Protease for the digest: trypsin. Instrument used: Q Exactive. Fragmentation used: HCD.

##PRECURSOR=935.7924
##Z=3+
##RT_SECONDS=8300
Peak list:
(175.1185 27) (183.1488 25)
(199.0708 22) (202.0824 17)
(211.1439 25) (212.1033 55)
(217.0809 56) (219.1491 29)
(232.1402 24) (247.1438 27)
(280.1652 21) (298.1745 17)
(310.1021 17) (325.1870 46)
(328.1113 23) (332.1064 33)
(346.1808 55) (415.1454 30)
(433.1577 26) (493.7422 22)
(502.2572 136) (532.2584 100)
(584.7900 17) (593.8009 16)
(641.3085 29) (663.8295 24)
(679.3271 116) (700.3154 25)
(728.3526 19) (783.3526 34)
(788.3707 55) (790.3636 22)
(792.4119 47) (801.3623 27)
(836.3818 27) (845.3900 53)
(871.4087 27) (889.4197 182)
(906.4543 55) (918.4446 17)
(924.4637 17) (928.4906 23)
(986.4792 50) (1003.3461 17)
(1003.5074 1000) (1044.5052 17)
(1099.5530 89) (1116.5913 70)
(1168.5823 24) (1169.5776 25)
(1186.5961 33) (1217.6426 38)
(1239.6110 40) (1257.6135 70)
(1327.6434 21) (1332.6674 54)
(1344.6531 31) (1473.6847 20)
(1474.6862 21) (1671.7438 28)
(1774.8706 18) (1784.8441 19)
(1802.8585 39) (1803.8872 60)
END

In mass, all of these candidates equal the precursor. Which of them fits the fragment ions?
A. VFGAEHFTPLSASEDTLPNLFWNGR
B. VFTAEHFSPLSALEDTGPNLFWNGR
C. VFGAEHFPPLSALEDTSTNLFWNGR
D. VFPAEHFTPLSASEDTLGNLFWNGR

Answer: A
Counting the matched b and y ions gives 26 for A, 11 for B, 10 for C and 9 for D.

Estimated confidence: 0.99
Matched peaks: 175.1185 is y1 | 232.1402 is y2 | 346.1808 is y3 | 532.2584 is y4 | 679.3271 is y5 | 792.4119 is y6 | 906.4543 is y7 | 1003.5074 is y8 | 502.2572 is y8^2 | 1116.5913 is y9 | 1217.6426 is y10 | 1332.6674 is y11 | 247.1438 is b2 | 641.3085 is b6 | 788.3707 is b7 | 889.4197 is b8 | 986.4792 is b9 | 493.7422 is b9^2 | 1099.5530 is b10 | 1186.5961 is b11 | 593.8009 is b11^2 | 1257.6135 is b12 | 1344.6531 is b13 | 1473.6847 is b14 | 845.3900 is b16^2 | 1802.8585 is b17 | 871.4087 is b8-18 | 1168.5823 is b11-18 | 584.7900 is b11-18^2 | 1239.6110 is b12-18 | 663.8295 is b13-18^2 | 728.3526 is b14-18^2 | 1671.7438 is b16-18 | 836.3818 is b16-18^2 | 1784.8441 is b17-18 | 219.1491 is a2 | 1774.8706 is a17 | 183.1488 is internal PL-28 | 199.0708 is internal SE-18 | 211.1439 is internal PL | 212.1033 is internal PN | 217.0809 is internal SE | 280.1652 is internal PLS-18 | 298.1745 is internal PLS | 325.1870 is internal LPN | 332.1064 is internal SED | 433.1577 is internal SEDT | 1169.5776 is b11-18 iso1 | 1474.6862 is b14 iso1